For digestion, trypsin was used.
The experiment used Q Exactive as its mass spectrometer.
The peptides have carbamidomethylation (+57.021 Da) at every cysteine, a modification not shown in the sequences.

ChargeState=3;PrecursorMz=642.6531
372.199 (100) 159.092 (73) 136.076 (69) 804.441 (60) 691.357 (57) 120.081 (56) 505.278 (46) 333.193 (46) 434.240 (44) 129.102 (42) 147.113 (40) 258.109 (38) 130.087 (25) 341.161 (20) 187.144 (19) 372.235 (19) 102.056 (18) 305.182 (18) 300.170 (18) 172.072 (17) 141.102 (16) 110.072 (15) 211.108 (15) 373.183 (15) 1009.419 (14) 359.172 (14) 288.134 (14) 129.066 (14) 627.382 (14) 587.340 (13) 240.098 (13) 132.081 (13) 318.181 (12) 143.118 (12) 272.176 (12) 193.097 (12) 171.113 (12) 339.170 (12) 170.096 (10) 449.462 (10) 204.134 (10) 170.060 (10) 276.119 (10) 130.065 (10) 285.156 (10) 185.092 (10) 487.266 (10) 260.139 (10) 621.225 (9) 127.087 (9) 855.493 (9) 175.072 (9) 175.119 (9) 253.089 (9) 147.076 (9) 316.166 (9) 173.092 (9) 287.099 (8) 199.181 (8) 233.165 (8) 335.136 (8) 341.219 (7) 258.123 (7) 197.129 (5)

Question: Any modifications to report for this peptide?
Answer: No, nothing to report.

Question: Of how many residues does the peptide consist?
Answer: A total of 17 residues.

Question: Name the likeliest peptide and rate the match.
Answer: SSTLNGYDNGIIWATWK [confident]

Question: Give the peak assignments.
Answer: 129.10: y1-H2O, 130.09: y1-NH3, 136.08: Imm-Y, 143.12: GI-CO internal, 147.08: a2, 147.11: y1, 159.09: Imm-W, 171.11: GI internal, 172.07: NG internal, 173.09: AT internal, 175.07: b2, 258.11: b3-H2O, 258.12: WA internal, 260.14: TW-CO internal, 272.18: IW-CO internal, 276.12: b3, 285.16: LNG internal, 287.10: DNG internal, 288.13: TW internal, 300.17: IW internal, 316.17: y2-NH3, 333.19: y2, 335.14: NGY internal, 341.16: WAT-H2O internal, 359.17: WAT internal, 434.24: y3, 487.27: y4-H2O, 505.28: y4, 691.36: y5, 804.44: y6, 1009.42: b10

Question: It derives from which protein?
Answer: Fibrinogen gamma chain (FGG, F6W2Y1), residues 390 to 406.

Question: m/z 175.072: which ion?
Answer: m/z 175.072 is labelled b2, which refers to the first 2 residues (SS), charge 1+.

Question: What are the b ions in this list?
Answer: b2, b3 and b10.